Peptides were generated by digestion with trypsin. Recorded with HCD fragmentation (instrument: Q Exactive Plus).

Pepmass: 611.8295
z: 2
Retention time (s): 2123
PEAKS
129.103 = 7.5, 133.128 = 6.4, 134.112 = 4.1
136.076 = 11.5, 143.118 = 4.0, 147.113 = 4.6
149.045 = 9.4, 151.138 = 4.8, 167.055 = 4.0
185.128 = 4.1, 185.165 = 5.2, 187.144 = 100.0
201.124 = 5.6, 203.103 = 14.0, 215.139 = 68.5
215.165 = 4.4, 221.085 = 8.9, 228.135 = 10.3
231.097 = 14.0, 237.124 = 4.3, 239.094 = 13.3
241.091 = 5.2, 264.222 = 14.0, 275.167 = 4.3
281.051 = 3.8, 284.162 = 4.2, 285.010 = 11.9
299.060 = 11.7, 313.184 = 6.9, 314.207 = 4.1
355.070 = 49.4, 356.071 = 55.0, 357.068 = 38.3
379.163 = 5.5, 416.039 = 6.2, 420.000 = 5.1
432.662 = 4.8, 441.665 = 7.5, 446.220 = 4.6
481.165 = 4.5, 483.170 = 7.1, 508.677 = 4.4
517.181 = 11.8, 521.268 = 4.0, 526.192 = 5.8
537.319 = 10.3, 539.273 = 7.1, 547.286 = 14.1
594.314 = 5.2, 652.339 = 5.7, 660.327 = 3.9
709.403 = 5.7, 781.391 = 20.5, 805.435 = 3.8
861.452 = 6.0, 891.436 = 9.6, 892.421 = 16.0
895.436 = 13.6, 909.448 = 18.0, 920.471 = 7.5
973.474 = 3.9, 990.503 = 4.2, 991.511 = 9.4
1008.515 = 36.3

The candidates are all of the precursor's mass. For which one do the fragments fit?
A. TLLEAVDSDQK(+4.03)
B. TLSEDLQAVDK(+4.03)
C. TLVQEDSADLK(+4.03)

C: TLVQEDSADLK(+4.03).

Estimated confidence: 99%
Explained peaks: 133.128 y1-H2O, 134.112 y1-NH3, 151.138 y1, 187.144 a2, 215.139 b2, 228.135 internal VQ, 264.222 y2, 314.207 b3, 446.220 y8-H2O^2, 537.319 y5, 652.339 y6, 781.391 y7, 891.436 y8-H2O, 892.421 y8-NH3, 909.448 y8, 990.503 y9-H2O, 1008.515 y9